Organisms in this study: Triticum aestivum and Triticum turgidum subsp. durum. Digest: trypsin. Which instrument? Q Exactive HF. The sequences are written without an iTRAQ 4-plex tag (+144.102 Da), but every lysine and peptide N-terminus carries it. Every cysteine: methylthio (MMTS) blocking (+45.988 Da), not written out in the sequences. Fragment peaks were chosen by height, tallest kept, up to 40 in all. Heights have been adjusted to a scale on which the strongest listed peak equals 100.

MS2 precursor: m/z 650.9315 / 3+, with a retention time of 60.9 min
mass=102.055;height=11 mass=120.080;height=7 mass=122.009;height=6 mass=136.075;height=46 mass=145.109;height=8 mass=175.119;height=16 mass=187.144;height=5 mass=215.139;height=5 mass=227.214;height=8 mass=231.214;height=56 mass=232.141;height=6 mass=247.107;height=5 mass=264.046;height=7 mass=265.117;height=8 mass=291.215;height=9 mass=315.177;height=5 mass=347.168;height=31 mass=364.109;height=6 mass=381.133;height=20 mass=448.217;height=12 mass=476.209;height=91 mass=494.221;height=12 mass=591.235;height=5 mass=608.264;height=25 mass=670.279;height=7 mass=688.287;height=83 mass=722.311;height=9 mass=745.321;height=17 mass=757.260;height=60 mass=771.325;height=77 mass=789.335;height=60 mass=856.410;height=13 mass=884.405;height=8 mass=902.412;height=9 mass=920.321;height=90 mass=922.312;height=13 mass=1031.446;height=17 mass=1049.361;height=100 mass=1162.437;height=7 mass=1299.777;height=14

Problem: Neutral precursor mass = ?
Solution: The neutral mass is 1949.773 Da, from (m/z − 1.00728) × 3.

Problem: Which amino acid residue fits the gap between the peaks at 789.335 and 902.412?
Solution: Taking the difference yields 113.077, in agreement with leucine or isoleucine (L/I), residue mass 113.084.

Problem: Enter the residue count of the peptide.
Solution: It has 15 residues.

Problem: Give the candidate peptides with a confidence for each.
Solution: SDEPDTIEYCNLGCR
Est. probability: 0.99
Could also be: n/a

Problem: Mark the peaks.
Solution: 102.055 = imm. E | 136.075 = imm. Y | 145.109 = intact tag | 175.119 = y1+ | 187.144 = int. TI-CO | 215.139 = int. TI | 232.141 = b1+ | 264.046 = int. CN | 347.168 = b2+ | 364.109 = y3-NH3+ | 381.133 = y3+ | 448.217 = a3+ | 476.209 = b3+ | 494.221 = y4+ | 591.235 = y5-NH3+ | 608.264 = y5+ | 670.279 = b5-H2O+ | 688.287 = b5+ | 757.260 = y6+ | 771.325 = b6-H2O+ | 789.335 = b6+ | 884.405 = b7-H2O+ | 902.412 = b7+ | 920.321 = y7+ | 1031.446 = b8+ | 1049.361 = y8+ | 1162.437 = y9+

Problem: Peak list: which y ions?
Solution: y1, y3, y4, y5, y6, y7, y8 and y9.

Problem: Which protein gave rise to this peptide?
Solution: Alpha-1-purothionin (THI1.1, P01544, Triticum aestivum), residues 68 to 82; it is shared, with other genes numbering 5.

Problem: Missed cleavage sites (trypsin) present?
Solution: No site was missed.

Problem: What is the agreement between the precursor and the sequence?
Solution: The error is -1.2 ppm relative to the theoretical m/z of 650.9323.